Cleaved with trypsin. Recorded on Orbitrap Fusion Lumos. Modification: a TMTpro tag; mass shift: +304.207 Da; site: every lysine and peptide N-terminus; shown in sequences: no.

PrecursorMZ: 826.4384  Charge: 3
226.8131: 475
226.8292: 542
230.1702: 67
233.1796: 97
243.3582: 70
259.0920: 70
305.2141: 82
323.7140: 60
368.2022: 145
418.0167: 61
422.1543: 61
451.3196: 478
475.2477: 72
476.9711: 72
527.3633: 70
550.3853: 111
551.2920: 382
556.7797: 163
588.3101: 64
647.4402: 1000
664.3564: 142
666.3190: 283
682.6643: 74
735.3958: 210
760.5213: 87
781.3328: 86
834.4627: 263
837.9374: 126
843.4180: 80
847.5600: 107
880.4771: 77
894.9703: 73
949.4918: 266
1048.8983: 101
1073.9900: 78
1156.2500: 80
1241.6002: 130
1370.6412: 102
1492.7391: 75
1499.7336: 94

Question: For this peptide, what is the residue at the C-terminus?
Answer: Lysine (K)

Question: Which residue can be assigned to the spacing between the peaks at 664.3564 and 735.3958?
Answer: A difference of 71.0394 is observed; it matches alanine (A), residue mass 71.0371.

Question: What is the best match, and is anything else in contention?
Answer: SGTNAVDYEELM(ox)SLPVK (prob. 0.99)

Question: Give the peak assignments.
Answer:
- 259.0920: int. EE
- 305.2141: whole tag
- 422.1543: int. YEE
- 451.3196: y1
- 550.3853: y2
- 647.4402: y3
- 664.3564: b4
- 735.3958: b5
- 760.5213: y4
- 834.4627: b6
- 847.5600: y5
- 949.4918: b7
- 1241.6002: b9
- 1370.6412: b10

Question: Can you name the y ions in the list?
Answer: y1, y2, y3, y4 and y5.

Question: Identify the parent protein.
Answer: EcxA zinc-binding domain-containing protein (Bd3137, Q6MIL8), residues 476 to 492.

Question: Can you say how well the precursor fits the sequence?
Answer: The error is -3.3 ppm, given a calculated m/z of 826.4412.